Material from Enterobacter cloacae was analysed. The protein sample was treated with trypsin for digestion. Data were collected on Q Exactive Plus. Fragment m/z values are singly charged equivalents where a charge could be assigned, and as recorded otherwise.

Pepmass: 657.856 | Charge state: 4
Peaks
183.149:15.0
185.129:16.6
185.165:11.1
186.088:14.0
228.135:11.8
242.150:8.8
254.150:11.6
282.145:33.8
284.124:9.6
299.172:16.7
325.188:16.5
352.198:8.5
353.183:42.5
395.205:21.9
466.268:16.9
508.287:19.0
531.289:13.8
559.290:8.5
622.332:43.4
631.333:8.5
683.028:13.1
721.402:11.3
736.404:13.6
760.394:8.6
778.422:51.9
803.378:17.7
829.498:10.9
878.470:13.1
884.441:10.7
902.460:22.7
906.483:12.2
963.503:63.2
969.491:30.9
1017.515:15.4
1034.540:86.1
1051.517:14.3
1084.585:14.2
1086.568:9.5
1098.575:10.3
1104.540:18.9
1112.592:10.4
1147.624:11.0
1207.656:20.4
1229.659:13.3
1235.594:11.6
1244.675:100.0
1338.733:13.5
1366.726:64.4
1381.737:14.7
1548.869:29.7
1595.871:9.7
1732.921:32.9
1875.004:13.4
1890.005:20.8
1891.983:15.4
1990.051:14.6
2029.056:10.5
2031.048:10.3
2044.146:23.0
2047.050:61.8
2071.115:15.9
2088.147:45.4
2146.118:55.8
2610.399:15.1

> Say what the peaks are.
395.205 y3
508.287 y4
622.332 y5
721.402 y6
778.422 y7
906.483 y8
963.503 y9
1034.540 y10
1147.624 y11
1244.675 y12
1381.737 y13
1595.871 y15
1732.921 y16
1875.004 y18
2047.050 y20
683.028 y20³⁺
2146.118 y21
186.088 b2
299.172 b3
1017.515 y10-NH3
2029.056 y20-H2O
282.145 b3-NH3
352.198 b4-H2O
353.183 b4-NH3
466.268 b5-NH3
736.404 b8-H2O
878.470 b10-H2O
559.290 b12-NH3²⁺
1229.659 b13-H2O
1366.726 b14-H2O
1890.005 b20-H2O
185.129 LA internal
228.135 NL internal
242.150 GLA internal

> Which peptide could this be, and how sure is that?
QGLALVGDAAHTIHPLAGQGVNLGYR [99%]

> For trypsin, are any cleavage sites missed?
The peptide contains none.